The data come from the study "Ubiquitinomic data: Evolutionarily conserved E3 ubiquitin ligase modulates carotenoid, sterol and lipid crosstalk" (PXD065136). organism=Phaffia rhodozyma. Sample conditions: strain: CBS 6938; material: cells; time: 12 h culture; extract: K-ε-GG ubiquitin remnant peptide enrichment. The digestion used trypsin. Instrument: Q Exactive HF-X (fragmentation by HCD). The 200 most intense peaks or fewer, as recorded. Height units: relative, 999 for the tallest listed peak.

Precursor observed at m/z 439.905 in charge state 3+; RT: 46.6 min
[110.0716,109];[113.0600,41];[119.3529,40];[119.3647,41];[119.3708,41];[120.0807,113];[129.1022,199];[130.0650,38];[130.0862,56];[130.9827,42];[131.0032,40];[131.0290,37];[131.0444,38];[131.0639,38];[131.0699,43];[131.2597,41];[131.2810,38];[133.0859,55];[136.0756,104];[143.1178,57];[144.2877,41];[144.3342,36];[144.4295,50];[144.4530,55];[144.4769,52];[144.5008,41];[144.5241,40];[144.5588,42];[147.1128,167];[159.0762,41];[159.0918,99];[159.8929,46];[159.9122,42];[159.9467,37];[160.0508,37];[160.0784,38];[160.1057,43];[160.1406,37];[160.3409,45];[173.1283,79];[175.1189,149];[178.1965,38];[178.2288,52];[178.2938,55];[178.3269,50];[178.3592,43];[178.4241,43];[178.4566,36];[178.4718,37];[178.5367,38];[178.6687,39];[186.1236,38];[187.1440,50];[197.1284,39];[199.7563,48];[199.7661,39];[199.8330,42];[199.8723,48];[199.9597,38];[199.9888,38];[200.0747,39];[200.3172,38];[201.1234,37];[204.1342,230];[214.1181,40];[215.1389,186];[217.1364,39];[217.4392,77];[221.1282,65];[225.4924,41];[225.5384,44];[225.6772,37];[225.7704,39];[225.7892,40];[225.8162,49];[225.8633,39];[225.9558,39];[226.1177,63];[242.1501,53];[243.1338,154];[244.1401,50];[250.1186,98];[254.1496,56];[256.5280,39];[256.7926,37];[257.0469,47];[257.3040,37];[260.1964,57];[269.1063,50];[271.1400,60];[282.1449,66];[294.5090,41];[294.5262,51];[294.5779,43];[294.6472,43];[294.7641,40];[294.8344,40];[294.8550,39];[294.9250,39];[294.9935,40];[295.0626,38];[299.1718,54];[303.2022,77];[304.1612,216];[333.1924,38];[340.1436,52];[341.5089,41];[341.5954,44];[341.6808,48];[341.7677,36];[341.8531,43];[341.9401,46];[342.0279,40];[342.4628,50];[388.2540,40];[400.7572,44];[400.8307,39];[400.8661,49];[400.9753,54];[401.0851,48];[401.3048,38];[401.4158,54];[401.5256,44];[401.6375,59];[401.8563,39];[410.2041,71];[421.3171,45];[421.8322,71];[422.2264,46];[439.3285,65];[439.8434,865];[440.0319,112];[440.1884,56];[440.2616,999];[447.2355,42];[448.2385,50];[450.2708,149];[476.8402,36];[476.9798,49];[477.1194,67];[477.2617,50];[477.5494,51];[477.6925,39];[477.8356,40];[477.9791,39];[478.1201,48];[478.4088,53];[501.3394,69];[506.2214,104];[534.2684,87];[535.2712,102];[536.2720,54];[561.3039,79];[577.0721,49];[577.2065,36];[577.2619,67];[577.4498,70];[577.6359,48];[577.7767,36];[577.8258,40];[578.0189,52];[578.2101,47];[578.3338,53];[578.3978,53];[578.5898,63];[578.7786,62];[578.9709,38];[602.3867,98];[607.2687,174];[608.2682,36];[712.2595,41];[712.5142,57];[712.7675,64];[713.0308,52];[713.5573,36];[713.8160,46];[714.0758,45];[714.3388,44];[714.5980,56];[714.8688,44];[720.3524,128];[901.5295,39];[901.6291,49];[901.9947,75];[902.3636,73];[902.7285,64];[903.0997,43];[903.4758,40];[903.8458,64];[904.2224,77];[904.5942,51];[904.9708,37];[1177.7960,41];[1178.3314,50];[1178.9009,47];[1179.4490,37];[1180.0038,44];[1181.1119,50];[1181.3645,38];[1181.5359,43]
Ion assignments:
175.1189,y1 +R
304.1612,y2 +E
506.2214,y4 +SD
607.2687,y5 +T
720.3524,y6 +L
243.1338,b2 +LE
215.1389,a2
608.2682,y5 M+1
Proposed sequence: LEIK[GG]LTSDER 0.99
Chemical formula: C55H96N16O21; Calculated monoisotopic mass: 1316.6936 Da; Matched intensity: 9%; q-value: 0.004; Source protein: Elongation factor 2 (A0A0F7SHF5); Location: 295-304; Protein's organism: Phaffia rhodozyma; Order not shown by the fragments: L1-E2, I3-K4, S7-D8